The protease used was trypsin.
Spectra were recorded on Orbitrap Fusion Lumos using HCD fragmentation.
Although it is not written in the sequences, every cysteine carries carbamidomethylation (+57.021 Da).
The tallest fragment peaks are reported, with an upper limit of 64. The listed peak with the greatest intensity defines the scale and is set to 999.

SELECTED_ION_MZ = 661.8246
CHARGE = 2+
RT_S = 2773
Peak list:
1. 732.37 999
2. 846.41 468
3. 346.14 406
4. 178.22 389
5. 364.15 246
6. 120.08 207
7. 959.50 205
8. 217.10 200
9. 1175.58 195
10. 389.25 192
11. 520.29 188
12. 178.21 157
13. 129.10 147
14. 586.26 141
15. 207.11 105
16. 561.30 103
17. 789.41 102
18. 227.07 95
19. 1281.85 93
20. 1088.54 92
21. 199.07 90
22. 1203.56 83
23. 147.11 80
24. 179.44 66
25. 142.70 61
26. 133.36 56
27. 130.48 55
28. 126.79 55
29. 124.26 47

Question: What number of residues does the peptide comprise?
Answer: Number of residues: 10.

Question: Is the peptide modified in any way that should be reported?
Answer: Reportable modification: yes; a diglycine remnant of ubiquitin on K9.

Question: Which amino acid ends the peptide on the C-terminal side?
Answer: Lysine (K)

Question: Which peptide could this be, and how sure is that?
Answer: FSEINPDMK[+114.0429]K [confident]

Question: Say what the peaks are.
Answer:
147.11	y1
389.25	y2
520.29	y3
732.37	y5
846.41	y6
959.50	y7
1088.54	y8
1175.58	y9
364.15	b3
129.10	y1-H2O
217.10	b2-H2O
346.14	b3-H2O
207.11	a2
120.08	F immonium

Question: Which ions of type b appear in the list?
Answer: b3.

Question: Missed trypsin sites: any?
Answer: Missed sites: 0.

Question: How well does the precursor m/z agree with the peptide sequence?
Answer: Theoretical m/z = 661.8241, thus error = +0.8 ppm.

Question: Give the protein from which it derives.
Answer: Adhesion G protein-coupled receptor E5 (ADGRE5, P48960), residues 722 to 731.